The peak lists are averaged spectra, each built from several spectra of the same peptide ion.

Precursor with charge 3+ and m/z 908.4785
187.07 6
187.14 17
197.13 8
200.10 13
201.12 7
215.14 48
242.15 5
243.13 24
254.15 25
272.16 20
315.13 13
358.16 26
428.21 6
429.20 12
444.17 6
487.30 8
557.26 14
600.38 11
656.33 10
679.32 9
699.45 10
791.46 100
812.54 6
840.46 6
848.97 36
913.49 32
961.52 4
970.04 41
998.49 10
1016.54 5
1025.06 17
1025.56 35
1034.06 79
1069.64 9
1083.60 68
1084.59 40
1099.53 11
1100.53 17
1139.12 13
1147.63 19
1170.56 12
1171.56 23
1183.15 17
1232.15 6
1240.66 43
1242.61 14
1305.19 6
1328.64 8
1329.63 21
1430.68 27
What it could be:
#1 LEDAQ(deam)VQLEN(deam)NRLEQELVLLAQR (0.85)
#2 LEDAQVQ(deam)LEN(deam)NRLEQELVLLAQR (0.10)
Same sequence; the site is what is uncertain.
Monoisotopic mass: 2722.4137 Da | Matched intensity: 61% | Organism: Escherichia coli | Order not shown by the fragments: L1-E2, N11-E14, Q15-E16, L20-R23
Fragment matches under the best match: 187.07 is internal DA, 200.10 is internal AQ, 215.14 is a(2), 242.15 is internal QL, 243.13 is b(2), 358.16 is b(3), 428.21 is internal AQ(deam)VQ, 429.20 is b(4), 487.30 is y(4), 600.38 is y(5), 699.45 is y(6), 791.46 is y(13)++, 812.54 is y(7), 840.46 is y(14)-NH3++, 848.97 is y(14)++, 913.49 is y(15)++, 961.52 is y(16)-NH3++, 970.04 is y(16)++, 1025.06 is y(17)-H2O++, 1025.56 is y(17)-NH3++, 1034.06 is y(17)++, 1069.64 is y(9), 1083.60 is y(18)++, 1139.12 is y(19)-H2O++, 1232.15 is y(21)-H2O++

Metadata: The sample analysed here came from Escherichia coli. Fragmented by HCD.